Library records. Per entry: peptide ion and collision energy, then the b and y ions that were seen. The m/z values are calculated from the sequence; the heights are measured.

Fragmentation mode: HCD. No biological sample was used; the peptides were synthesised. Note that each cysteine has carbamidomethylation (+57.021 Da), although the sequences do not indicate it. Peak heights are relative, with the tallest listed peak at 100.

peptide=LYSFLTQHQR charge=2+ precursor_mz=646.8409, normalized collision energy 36
175.119 (int. 15) y1
277.155 (int. 29) b2
303.178 (int. 16) y2
335.175 (int. 5) y5(2+)
364.187 (int. 14) b3
391.717 (int. 9) y6(2+)
440.236 (int. 24) y3
465.251 (int. 11) y7(2+)
508.767 (int. 10) y8(2+)
511.255 (int. 1) b4
568.295 (int. 22) y4
590.299 (int. 5) y9(2+)
669.343 (int. 78) y5
782.427 (int. 54) y6
929.495 (int. 31) y7
1016.527 (int. 100) y8
1179.591 (int. 12) y9

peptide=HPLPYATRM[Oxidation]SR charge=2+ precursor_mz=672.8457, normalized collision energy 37
175.119 (int. 15) y1
235.119 (int. 100) b2
262.151 (int. 6) y2
348.203 (int. 21) b3
445.256 (int. 2) b4
499.248 (int. 8) y8(2+)
555.790 (int. 5) y9(2+)
585.790 (int. 4) b10(2+)
604.316 (int. 18) y10(2+)
997.488 (int. 10) y8
1110.572 (int. 2) y9

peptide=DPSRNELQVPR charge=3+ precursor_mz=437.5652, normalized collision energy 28
136.589 (int. 2) y2(2+)
175.119 (int. 14) y1
186.124 (int. 2) y3(2+)
213.087 (int. 5) b2
228.614 (int. 2) b4(2+)
272.172 (int. 37) y2
285.635 (int. 3) b5(2+)
306.695 (int. 2) y5(2+)
350.156 (int. 33) b6(2+)
371.240 (int. 46) y3
406.698 (int. 15) b7(2+)
470.728 (int. 7) b8(2+)
499.299 (int. 100) y4
506.288 (int. 5) y8(2+)
549.804 (int. 59) y9(2+)
570.263 (int. 5) b5
598.331 (int. 13) y10(2+)
612.383 (int. 11) y5
699.306 (int. 43) b6
812.390 (int. 11) b7
940.448 (int. 5) b8

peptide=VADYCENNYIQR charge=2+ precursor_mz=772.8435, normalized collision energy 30
171.113 (int. 29) b2
175.119 (int. 25) y1
286.140 (int. 69) b3
303.178 (int. 42) y2
416.262 (int. 33) y3
449.203 (int. 7) b4
548.746 (int. 15) y8(2+)
579.325 (int. 24) y4
609.234 (int. 4) b5
630.277 (int. 11) y9(2+)
687.791 (int. 1) y10(2+)
693.368 (int. 23) y5
723.309 (int. 3) y11(2+)
738.276 (int. 2) b6
807.411 (int. 52) y6
852.319 (int. 1) b7
936.453 (int. 74) y7
966.362 (int. 3) b8
1096.484 (int. 100) y8
1129.426 (int. 3) b9
1242.510 (int. 4) b10
1259.547 (int. 32) y9
1374.574 (int. 39) y10
1445.611 (int. 9) y11